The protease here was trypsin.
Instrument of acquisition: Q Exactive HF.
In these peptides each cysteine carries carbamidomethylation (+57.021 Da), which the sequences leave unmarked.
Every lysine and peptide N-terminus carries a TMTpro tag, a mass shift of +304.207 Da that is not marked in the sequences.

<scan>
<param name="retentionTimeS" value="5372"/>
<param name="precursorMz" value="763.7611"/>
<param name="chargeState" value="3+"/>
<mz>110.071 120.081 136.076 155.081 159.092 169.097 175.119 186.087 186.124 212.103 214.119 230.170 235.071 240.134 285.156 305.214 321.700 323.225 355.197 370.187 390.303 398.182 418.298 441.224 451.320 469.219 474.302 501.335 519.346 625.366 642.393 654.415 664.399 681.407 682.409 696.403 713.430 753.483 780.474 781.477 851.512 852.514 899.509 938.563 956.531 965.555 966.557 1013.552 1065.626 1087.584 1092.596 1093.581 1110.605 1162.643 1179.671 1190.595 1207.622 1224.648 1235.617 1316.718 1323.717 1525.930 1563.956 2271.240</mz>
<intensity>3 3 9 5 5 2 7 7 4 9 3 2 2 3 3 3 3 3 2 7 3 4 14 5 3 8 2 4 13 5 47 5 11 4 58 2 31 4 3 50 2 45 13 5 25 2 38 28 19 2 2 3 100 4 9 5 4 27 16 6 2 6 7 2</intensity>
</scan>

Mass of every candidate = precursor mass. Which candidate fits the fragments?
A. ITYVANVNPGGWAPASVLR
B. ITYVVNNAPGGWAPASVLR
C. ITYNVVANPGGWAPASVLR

A (ITYVANVNPGGWAPASVLR).

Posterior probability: 99%
Labelled peaks: imm Y (136.076); int. PG (155.081); imm W (159.092); int. AP (169.097); y1 (175.119); int. AN (186.087); int. NV-CO (186.124); int. NP (212.103); int. NV (214.119); int. APA (240.134); int. VAN (285.156); whole tag (305.214); y6^2 (321.700); int. PASV (355.197); a1 (390.303); int. PGGW (398.182); b1 (418.298); int. PGGWA (469.219); y4 (474.302); b2-H2O (501.335); b2 (519.346); y6-NH3 (625.366); y6 (642.393); a3 (654.415); b3-H2O (664.399); b3 (682.409); y7-NH3 (696.403); y7 (713.430); a4 (753.483); b4 (781.477); b5 (852.514); y8 (899.509); a6 (938.563); y9 (956.531); b6 (966.557); y10 (1013.552); b7 (1065.626); y11-H2O (1092.596); y11-NH3 (1093.581); y11 (1110.605); b8-NH3 (1162.643); b8 (1179.671); y12-NH3 (1207.622); y12 (1224.648); b10-NH3 (1316.718); y13 (1323.717)